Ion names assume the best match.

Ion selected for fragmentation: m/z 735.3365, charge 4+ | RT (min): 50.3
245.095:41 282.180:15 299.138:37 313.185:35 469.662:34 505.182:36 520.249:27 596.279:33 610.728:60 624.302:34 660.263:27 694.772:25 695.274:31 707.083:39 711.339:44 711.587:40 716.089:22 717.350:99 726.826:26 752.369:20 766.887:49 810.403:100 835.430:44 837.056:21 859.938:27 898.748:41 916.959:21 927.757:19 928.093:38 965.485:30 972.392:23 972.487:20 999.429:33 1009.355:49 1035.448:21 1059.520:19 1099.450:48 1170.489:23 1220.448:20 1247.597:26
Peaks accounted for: 520.25 (y6), 835.43 (y9), 972.49 (y10), 1059.52 (y11), 1247.60 (y13), 624.30 (y13(2+)), 717.35 (y15(2+)), 766.89 (y16(2+)), 810.40 (y17(2+)), 859.94 (y18(2+)), 660.26 (b12(2+)), 694.77 (b13-18(2+)), 695.27 (b13-17(2+))
Peptide call: ESRMSGEC[Carbamidomethyl]APN[Deamidated]VSVSVSTSHTTISGGGSR, 75% or ESRMSGEC[Carbamidomethyl]APNVSVSVSTSHTTISGGGSR via the M+1 peak, 10%
Either deamidation, or the instrument picked a heavier isotope.
Protein match: Keratin, type II cytoskeletal 1 (KRT1, P04264) | Position in protein: 490-518 | Species: Homo sapiens | Observed mass: 2937.317 Da

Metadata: The sample was taken from Homo sapiens. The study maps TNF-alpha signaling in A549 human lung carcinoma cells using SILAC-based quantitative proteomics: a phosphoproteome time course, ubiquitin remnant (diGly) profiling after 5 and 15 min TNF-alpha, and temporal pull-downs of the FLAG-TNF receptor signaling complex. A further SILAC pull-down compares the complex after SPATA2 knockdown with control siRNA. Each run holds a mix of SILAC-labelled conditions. Experimental condition: strain: A549; material: cells; treatment: TNF-alpha; extract: FLAG-TNF receptor complex pull-down, in-gel digestion; method: SILAC labelling; fraction: 2. The fragments were produced by HCD.